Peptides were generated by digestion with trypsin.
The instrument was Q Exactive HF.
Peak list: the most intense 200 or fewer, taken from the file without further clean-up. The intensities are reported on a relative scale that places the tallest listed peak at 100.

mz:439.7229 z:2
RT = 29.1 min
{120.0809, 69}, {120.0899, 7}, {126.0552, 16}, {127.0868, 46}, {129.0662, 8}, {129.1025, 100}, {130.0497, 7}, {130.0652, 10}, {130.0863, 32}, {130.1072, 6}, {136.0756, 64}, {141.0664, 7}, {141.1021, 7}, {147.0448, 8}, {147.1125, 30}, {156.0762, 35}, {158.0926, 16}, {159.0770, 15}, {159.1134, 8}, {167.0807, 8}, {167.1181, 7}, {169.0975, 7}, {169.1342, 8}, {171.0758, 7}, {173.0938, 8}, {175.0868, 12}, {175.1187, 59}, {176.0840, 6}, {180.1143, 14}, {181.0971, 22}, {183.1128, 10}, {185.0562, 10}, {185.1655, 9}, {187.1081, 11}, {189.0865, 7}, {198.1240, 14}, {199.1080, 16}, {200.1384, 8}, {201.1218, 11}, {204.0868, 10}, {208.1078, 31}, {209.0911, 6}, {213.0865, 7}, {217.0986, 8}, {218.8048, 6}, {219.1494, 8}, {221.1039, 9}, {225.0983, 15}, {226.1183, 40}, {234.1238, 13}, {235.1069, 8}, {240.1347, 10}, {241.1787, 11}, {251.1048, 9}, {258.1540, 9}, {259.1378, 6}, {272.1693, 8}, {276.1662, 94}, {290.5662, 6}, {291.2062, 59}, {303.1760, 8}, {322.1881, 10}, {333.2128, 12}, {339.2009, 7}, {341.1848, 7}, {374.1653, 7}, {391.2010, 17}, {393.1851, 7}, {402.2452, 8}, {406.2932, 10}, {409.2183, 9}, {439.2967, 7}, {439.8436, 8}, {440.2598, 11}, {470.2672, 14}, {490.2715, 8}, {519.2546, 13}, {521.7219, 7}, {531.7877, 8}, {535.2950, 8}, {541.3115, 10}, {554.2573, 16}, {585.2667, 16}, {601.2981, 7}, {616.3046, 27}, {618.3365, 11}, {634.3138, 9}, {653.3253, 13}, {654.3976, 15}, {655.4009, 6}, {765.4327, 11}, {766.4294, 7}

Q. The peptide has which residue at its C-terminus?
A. Arginine, symbol R.

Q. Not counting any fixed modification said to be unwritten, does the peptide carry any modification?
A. No, there is none to report.

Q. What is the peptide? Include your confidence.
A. QPVYDTR [confident, 98%]

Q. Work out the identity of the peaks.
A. immonium Y 136.0756, y1-NH3 158.0926, y1 175.1187, a2 198.1240, b2-H2O 208.1078, b2-NH3 209.0911, b2 226.1183, y2-H2O 258.1540, y2-NH3 259.1378, y2 276.1662, y3-NH3 374.1653, y4 554.2573, b5-H2O 585.2667, y5 653.3253